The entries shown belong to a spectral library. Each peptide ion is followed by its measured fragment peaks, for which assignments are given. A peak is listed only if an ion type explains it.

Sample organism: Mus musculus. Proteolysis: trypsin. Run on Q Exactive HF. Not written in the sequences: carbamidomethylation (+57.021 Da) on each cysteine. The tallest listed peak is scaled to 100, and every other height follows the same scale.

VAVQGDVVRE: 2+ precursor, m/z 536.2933
mz 101.07 abund 18 "imm Q",
mz 143.12 abund 52 "a2",
mz 171.11 abund 65 "b2",
mz 287.14 abund 6 "y2-17",
mz 304.16 abund 7 "y2",
mz 392.70 abund 15 "y7-18^2",
mz 403.23 abund 17 "y3",
mz 502.30 abund 74 "y4",
mz 617.33 abund 9 "y5",
mz 674.35 abund 100 "y6",
mz 785.38 abund 45 "y7-17",
mz 802.41 abund 73 "y7",
mz 901.48 abund 29 "y8"
Assignment confidence: 0.99

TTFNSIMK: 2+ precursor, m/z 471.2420
mz 104.05 abund 5 "imm M",
mz 120.08 abund 53 "imm F",
mz 129.10 abund 26 "y1-18",
mz 130.09 abund 100 "y1-17",
mz 147.11 abund 23 "y1",
mz 173.13 abund 24 "internal-SI-28",
mz 175.11 abund 34 "a2",
mz 185.09 abund 8 "b2-18",
mz 201.12 abund 10 "internal-SI",
mz 202.08 abund 6 "internal-NS",
mz 203.10 abund 12 "b2",
mz 221.13 abund 15 "internal-TF-28",
mz 249.12 abund 3 "internal-TF",
mz 260.14 abund 7 "y2-18",
mz 262.12 abund 23 "internal-FN",
mz 278.15 abund 31 "y2",
mz 315.17 abund 14 "internal-NSI",
mz 331.14 abund 32 "internal-FNS-18",
mz 349.15 abund 18 "internal-FNS",
mz 391.24 abund 4 "y3",
mz 478.27 abund 13 "y4",
mz 592.31 abund 21 "y5",
mz 739.38 abund 22 "y6"
Assignment confidence: 0.99

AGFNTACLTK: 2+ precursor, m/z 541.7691
mz 101.07 abund 5 "a2",
mz 120.08 abund 100 "imm F",
mz 129.07 abund 4 "b2",
mz 129.10 abund 17 "y1-18",
mz 130.09 abund 7 "y1-17",
mz 133.04 abund 4 "imm C(cam)",
mz 147.11 abund 11 "y1",
mz 216.10 abund 7 "internal-NT",
mz 248.16 abund 10 "y2",
mz 361.24 abund 6 "y3",
mz 521.28 abund 12 "y4",
mz 592.31 abund 12 "y5",
mz 693.36 abund 14 "y6",
mz 789.40 abund 4 "y7-18",
mz 790.38 abund 12 "y7-17",
mz 807.40 abund 15 "y7"
Assignment confidence: 0.99

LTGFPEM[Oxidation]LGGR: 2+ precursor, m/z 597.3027
mz 120.08 abund 34 "imm F",
mz 175.12 abund 10 "y1",
mz 187.14 abund 18 "a2",
mz 197.13 abund 11 "b2-18",
mz 215.14 abund 11 "b2",
mz 254.15 abund 26 "b3-18",
mz 402.24 abund 6 "y4",
mz 485.28 abund 18 "y5-64",
mz 614.32 abund 9 "y6-64",
mz 678.33 abund 7 "y6",
mz 711.38 abund 100 "y7-64",
mz 775.38 abund 37 "y7",
mz 915.47 abund 26 "y9-64"
Assignment confidence: 0.99

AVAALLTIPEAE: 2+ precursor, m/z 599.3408
mz 130.05 abund 32 "y1-18",
mz 143.12 abund 48 "a2",
mz 148.06 abund 89 "y1",
mz 171.11 abund 46 "b2",
mz 219.10 abund 42 "y2",
mz 242.15 abund 58 "b3",
mz 256.17 abund 26 "internal-AAL",
mz 298.14 abund 60 "internal-PEA",
mz 313.19 abund 41 "b4",
mz 330.13 abund 15 "y3-18",
mz 355.23 abund 15 "internal-VAAL",
mz 426.27 abund 19 "b5",
mz 445.19 abund 100 "y4"
Assignment confidence: 0.99

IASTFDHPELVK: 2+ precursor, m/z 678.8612
mz 110.07 abund 33 "imm H",
mz 120.08 abund 34 "imm F",
mz 129.10 abund 52 "y1-18",
mz 130.09 abund 48 "y1-17",
mz 147.11 abund 57 "y1",
mz 157.13 abund 76 "a2",
mz 185.13 abund 60 "b2",
mz 185.17 abund 13 "internal-LV-28",
mz 213.16 abund 15 "internal-LV",
mz 227.10 abund 26 "internal-PE",
mz 244.17 abund 31 "a3",
mz 246.18 abund 18 "y2",
mz 254.15 abund 14 "b3-18",
mz 340.19 abund 43 "internal-PEL",
mz 439.26 abund 20 "internal-PELV",
mz 585.36 abund 100 "y5",
mz 704.41 abund 24 "y6-18",
mz 722.42 abund 37 "y6",
mz 837.44 abund 21 "y7",
mz 984.53 abund 21 "y8",
mz 998.47 abund 28 "b9",
mz 1085.56 abund 14 "y9",
mz 1172.60 abund 25 "y10"
Assignment confidence: 0.99